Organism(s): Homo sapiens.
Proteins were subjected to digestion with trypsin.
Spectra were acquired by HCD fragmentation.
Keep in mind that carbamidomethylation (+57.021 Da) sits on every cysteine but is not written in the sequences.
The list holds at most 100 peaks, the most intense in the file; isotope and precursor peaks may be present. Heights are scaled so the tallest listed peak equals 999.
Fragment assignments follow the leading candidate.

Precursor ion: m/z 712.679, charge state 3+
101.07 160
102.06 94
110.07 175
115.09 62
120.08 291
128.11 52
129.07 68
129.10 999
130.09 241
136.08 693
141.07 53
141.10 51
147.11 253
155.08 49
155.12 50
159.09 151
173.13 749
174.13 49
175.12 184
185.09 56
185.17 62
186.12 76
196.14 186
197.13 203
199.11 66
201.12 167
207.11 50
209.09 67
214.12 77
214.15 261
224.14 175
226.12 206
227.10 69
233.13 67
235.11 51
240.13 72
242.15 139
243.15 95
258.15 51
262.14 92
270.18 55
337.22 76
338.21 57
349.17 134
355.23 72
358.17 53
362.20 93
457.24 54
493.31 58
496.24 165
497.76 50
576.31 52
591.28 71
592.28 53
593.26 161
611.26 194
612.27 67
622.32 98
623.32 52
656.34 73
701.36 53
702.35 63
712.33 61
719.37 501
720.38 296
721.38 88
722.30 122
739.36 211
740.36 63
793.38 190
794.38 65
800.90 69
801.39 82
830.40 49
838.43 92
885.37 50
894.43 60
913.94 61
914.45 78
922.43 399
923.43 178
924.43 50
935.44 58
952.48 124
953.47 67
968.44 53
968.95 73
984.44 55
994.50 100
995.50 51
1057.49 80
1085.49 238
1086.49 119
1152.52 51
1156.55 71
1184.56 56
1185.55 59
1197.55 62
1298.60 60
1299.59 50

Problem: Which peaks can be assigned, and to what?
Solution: y1+ +K (147.11), y2+ +D (262.14), y3+ +S (349.17), y4+ +F (496.24), y5+ +D (611.26), y6+ +K (739.36), y7+ +V (838.43), y8+ +N (952.48), y16++ (968.44), b2+ +TV (201.12), b5++ +ASR (258.15), b7+ +YD (793.38), b8+ +E (922.43), b9+ +Y (1085.49), b10+ +V (1184.56), b11+ +N (1298.60), b15++ (894.43), y1-H2O+ (129.10), y1-NH3+ (130.09), y5-H2O+ (593.26), y8-NH3+ (935.44), a2+ (173.13), a9+ (1057.49), NVKD internal (457.24), immonium E (102.06), immonium F (120.08), immonium Y (136.08), a2+ M+1 (174.13), y5+ M+1 (612.27), y6+ M+1 (740.36), b7+ M+1 (794.38), b8+ M+1 (923.43), b8+ M+2 (924.43), y8+ M+1 (953.47), b9+ M+1 (1086.49), b11+ M+1 (1299.59)

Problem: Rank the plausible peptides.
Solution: TVASRYDEYVNVKDFSDK (very strong, 99%)

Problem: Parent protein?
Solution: Programmed cell death 6-interacting protein (PDCD6IP, Q8WUM4), residues 286 to 303.